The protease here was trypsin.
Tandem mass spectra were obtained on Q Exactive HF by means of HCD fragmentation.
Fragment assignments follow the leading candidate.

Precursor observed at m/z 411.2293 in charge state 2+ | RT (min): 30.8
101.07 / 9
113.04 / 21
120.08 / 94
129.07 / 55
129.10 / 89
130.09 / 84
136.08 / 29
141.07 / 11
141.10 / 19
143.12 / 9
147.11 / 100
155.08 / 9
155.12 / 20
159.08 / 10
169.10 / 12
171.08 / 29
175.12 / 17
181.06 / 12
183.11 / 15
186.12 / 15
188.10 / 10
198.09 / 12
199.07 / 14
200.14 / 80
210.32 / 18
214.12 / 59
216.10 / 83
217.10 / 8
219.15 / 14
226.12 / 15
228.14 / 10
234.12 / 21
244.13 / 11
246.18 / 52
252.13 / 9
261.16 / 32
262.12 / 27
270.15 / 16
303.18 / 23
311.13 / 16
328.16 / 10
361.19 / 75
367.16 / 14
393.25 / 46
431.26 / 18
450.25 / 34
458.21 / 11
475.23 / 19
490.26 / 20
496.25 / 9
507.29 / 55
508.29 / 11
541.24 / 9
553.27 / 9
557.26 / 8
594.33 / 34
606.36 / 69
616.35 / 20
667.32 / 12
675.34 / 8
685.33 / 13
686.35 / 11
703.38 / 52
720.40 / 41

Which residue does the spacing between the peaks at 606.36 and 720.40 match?
The difference is 114.04, which corresponds to asparagine (N), residue mass 114.04.

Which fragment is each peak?
y1 +K (147.11); y2 +V (246.18); y3 +F (393.25); y4 +N (507.29); y5 +V (606.36); y6 +N (720.40); b2 +TN (216.10); y1-H2O (129.10); y1-NH3 (130.09); y4-NH3 (490.26); y6-NH3 (703.38); b2-H2O (198.09); b2-NH3 (199.07); a2 (188.10); internal NV-CO (186.12); internal NV (214.12); internal NF-CO (234.12); internal NF (262.12); internal NVN (328.16); internal VNF (361.19); internal NVNF (475.23); F immonium (120.08)

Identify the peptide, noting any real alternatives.
TNVNFVK
Confidence: firm, 99%